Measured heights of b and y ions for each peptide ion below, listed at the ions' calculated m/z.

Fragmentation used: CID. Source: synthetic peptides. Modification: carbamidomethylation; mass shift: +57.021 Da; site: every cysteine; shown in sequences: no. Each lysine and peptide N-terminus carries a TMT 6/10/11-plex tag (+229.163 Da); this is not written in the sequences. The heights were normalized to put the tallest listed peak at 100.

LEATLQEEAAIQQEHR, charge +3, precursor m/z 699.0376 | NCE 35
285.143 = 3.12 y4^2, 312.178 = 54.70 y2, 343.254 = 9.38 b1, 349.172 = 4.69 y5^2, 405.714 = 18.76 y6^2
441.220 = 50.00 y3, 472.297 = 29.69 b2, 476.752 = 28.13 y8^2, 541.273 = 18.76 y9^2, 543.334 = 29.69 b3
569.279 = 67.22 y4, 605.794 = 21.87 y10^2, 644.382 = 76.56 b4, 669.823 = 12.50 y11^2, 726.365 = 6.25 y12^2
757.466 = 92.19 b5, 776.889 = 10.94 y13^2, 810.422 = 92.19 y6, 812.408 = 14.06 y14^2, 876.929 = 7.81 y15^2
881.459 = 82.84 y7, 885.524 = 100.00 b6, 952.496 = 53.14 y8, 960.997 = 32.81 b15^2, 1014.567 = 23.44 b7
1081.538 = 17.19 y9, 1143.609 = 14.06 b8, 1210.581 = 17.19 y10, 1214.647 = 12.50 b9, 1285.684 = 21.87 b10
1398.768 = 10.94 b11, 1783.927 = 3.12 b14

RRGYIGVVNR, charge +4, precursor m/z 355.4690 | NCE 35
175.119 = 8.00 y1, 194.619 = 7.00 y3^2, 200.469 = 3.00 b3^3, 244.153 = 2.00 y4^2, 254.824 = 9.00 b4^3
271.690 = 2.00 b2^2, 272.664 = 11.00 y5^2, 289.162 = 37.99 y2, 292.519 = 5.00 b5^3, 300.201 = 2.00 b3^2
311.526 = 47.00 b6^3, 329.206 = 4.00 y6^2, 344.549 = 38.99 b7^3, 377.571 = 5.00 b8^3, 381.732 = 4.00 b4^2
388.230 = 58.01 y3, 415.586 = 13.00 b9^3, 438.274 = 5.00 b5^2, 466.785 = 100.00 b6^2, 487.299 = 5.00 y4
516.319 = 37.01 b7^2, 517.299 = 27.00 y9^2, 544.320 = 5.00 y5, 565.853 = 2.00 b8^2

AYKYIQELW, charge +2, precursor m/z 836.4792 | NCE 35
301.207 = 2.00 b1, 464.271 = 1.00 b2, 492.800 = 5.00 b4^2, 549.342 = 10.00 b5^2, 604.847 = 1.00 y7^2
613.371 = 26.00 b6^2, 677.892 = 85.99 b7^2, 686.379 = 1.00 y8^2, 734.434 = 100.00 b8^2, 821.529 = 5.00 b3
984.592 = 3.00 b4, 1097.676 = 8.00 b5, 1208.688 = 2.00 y7, 1225.734 = 2.00 b6, 1354.777 = 2.00 b7
1371.751 = 2.00 y8

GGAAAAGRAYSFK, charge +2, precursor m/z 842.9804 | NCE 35
287.192 = 13.11 b1, 344.213 = 24.58 b2, 376.276 = 100.00 y1, 415.250 = 57.37 b3, 421.246 = 8.20 b8^2
456.764 = 4.92 b9^2, 486.287 = 78.71 b4, 500.793 = 1.64 y6^2, 523.344 = 55.76 y2, 529.303 = 22.95 y7^2
538.296 = 9.84 b10^2, 557.324 = 85.25 b5, 564.822 = 13.11 y8^2, 581.812 = 29.52 b11^2, 600.340 = 27.88 y9^2
610.376 = 91.80 y3, 628.362 = 67.24 b6, 635.859 = 24.58 y10^2, 655.346 = 36.06 b12^2, 671.377 = 27.88 y11^2
685.383 = 22.95 b7, 699.888 = 14.76 y12^2, 773.440 = 55.76 y4, 844.477 = 6.56 y5, 912.521 = 26.22 b9
1000.578 = 19.68 y6, 1057.599 = 52.44 y7, 1075.585 = 40.99 b10, 1128.636 = 49.17 y8, 1162.617 = 18.03 b11
1199.673 = 49.17 y9, 1270.711 = 40.99 y10, 1309.685 = 65.58 b12, 1341.748 = 11.47 y11, 1398.769 = 11.47 y12

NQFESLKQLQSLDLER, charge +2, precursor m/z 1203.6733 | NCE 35
344.213 = 2.00 b1, 417.246 = 64.01 y3, 472.272 = 18.01 b2, 532.273 = 14.00 y4, 619.340 = 11.00 b3
645.357 = 4.00 y5, 717.411 = 7.00 b8^2, 732.389 = 37.01 y6, 748.383 = 48.00 b4, 786.470 = 4.00 y11^2
829.986 = 34.01 y12^2, 835.415 = 10.00 b5, 837.983 = 10.00 b10^2, 860.447 = 21.00 y7, 881.499 = 9.00 b11^2
894.507 = 8.00 y13^2, 938.041 = 3.00 b12^2, 948.499 = 11.00 b6, 968.041 = 9.00 y14^2, 973.531 = 27.00 y8
995.554 = 22.00 b13^2, 1032.070 = 21.00 y15^2, 1052.096 = 17.00 b14^2, 1101.590 = 45.00 y9, 1116.617 = 74.02 b15^2
1305.757 = 31.01 b7, 1433.815 = 23.00 b8, 1458.848 = 38.99 y10, 1546.899 = 31.01 b9, 1571.932 = 13.00 y11
1658.964 = 60.01 y12, 1674.958 = 40.99 b10, 1761.990 = 9.00 b11, 1788.006 = 17.00 y13, 1875.074 = 15.00 b12
1935.075 = 15.00 y14, 1990.101 = 100.00 b13

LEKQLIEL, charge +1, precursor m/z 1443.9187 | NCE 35
472.297 = 2.00 b2, 829.555 = 18.01 b3, 957.613 = 42.99 b4, 972.629 = 17.00 y6, 1070.697 = 64.99 b5
1101.672 = 11.00 y7, 1183.781 = 93.02 b6, 1312.824 = 100.00 b7

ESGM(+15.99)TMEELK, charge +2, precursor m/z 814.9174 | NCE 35
359.213 = 52.98 b1, 376.276 = 95.02 y1, 446.245 = 28.00 b2, 489.360 = 100.00 y2, 490.270 = 11.00 y6^2
503.266 = 15.00 b3, 563.788 = 1.00 y7^2, 592.299 = 4.00 y8^2, 618.402 = 79.00 y3, 635.815 = 2.00 y9^2
650.302 = 18.99 b4, 747.445 = 52.98 y4, 751.349 = 13.00 b5, 878.485 = 49.00 y5, 882.390 = 21.00 b6
979.533 = 45.00 y6, 1011.432 = 54.98 b7, 1126.569 = 9.00 y7, 1140.475 = 64.99 b8, 1183.590 = 12.00 y8
1253.559 = 52.98 b9, 1270.622 = 56.98 y9

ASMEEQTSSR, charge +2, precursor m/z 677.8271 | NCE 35
262.151 = 5.00 y2, 301.207 = 28.00 b1, 349.183 = 8.00 y3, 388.239 = 18.99 b2, 450.231 = 9.00 y4
519.280 = 26.00 b3, 527.727 = 2.00 y9^2, 578.289 = 60.01 y5, 648.322 = 100.00 b4, 707.332 = 58.98 y6
777.365 = 89.99 b5, 836.374 = 16.00 y7, 905.424 = 48.00 b6, 967.415 = 23.00 y8, 1006.471 = 30.00 b7
1054.447 = 68.02 y9, 1093.503 = 15.00 b8, 1180.535 = 18.99 b9

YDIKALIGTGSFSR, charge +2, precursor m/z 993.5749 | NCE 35
393.234 = 6.35 b1, 496.251 = 3.17 y4, 508.260 = 23.80 b2, 553.273 = 3.17 y5, 621.345 = 3.17 b3
638.407 = 7.93 b7^2, 654.321 = 6.35 y6, 666.918 = 3.17 b8^2, 683.406 = 6.35 y11^2, 711.342 = 26.98 y7
717.442 = 15.87 b9^2, 739.948 = 100.00 y12^2, 789.469 = 9.52 b11^2, 797.462 = 20.63 y13^2, 824.426 = 12.70 y8
863.003 = 11.11 b12^2, 906.519 = 22.22 b13^2, 937.510 = 20.63 y9, 978.602 = 22.22 b4, 1008.547 = 12.70 y10
1049.640 = 9.52 b5, 1162.724 = 17.46 b6, 1275.808 = 19.04 b7, 1332.829 = 3.17 b8, 1365.805 = 9.52 y11
1433.877 = 3.17 b9, 1478.889 = 28.56 y12, 1490.898 = 1.59 b10, 1577.930 = 1.59 b11, 1593.916 = 11.11 y13
1812.031 = 12.70 b13

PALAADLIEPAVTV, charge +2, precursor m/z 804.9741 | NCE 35
398.260 = 1.41 b2, 486.292 = 39.44 y5, 511.344 = 1.41 b3, 582.381 = 1.41 b4, 615.335 = 26.75 y6
653.418 = 1.41 b5, 728.419 = 4.23 y7, 768.445 = 5.64 b6, 881.529 = 8.45 b7, 994.613 = 60.56 b8
1123.656 = 100.00 b9, 1291.746 = 4.23 b11, 1390.814 = 2.82 b12

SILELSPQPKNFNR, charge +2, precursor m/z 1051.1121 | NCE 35
317.202 = 7.00 b1, 430.286 = 20.00 b2, 436.230 = 2.00 y3, 543.370 = 26.00 b3, 550.273 = 6.00 y4
615.351 = 6.00 y8^2, 658.867 = 4.00 y9^2, 672.413 = 79.98 b4, 715.409 = 10.00 y10^2, 776.479 = 2.00 b10^2
779.931 = 2.00 y11^2, 785.497 = 54.98 b5, 833.501 = 1.00 b11^2, 836.473 = 8.00 y12^2, 872.529 = 73.00 b6
893.015 = 7.00 y13^2, 907.035 = 1.00 b12^2, 907.531 = 4.00 y5, 964.056 = 15.00 b13^2, 969.582 = 3.00 b7
1004.584 = 43.99 y6, 1097.640 = 17.00 b8, 1132.642 = 4.00 y7, 1229.695 = 100.00 y8, 1316.727 = 68.99 y9
1429.811 = 35.01 y10, 1551.951 = 6.00 b10, 1558.854 = 21.00 y11, 1665.994 = 2.00 b11, 1671.938 = 18.01 y12
1785.022 = 6.00 y13, 1813.062 = 3.00 b12, 1927.105 = 9.00 b13

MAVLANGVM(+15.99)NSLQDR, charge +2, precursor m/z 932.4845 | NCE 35
361.211 = 39.99 b1, 432.248 = 60.01 b2, 531.316 = 100.00 b3, 644.400 = 100.00 b4, 715.437 = 79.98 b5
732.363 = 20.00 y6, 829.480 = 39.99 b6, 879.399 = 39.99 y7, 886.502 = 20.00 b7, 985.570 = 39.99 b8
1035.489 = 39.99 y9, 1149.532 = 39.99 y10, 1220.569 = 60.01 y11, 1333.681 = 60.01 b11, 1432.721 = 20.00 y13
1689.850 = 39.99 b14

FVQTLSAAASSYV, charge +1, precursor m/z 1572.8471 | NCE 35
476.307 = 6.00 b2, 604.366 = 20.00 b3, 705.413 = 22.00 b4, 818.497 = 43.99 b5, 905.529 = 37.99 b6
976.567 = 41.99 b7, 1047.604 = 100.00 b8, 1118.641 = 85.99 b9, 1205.673 = 40.99 b10, 1292.705 = 11.00 b11
1455.768 = 8.00 b12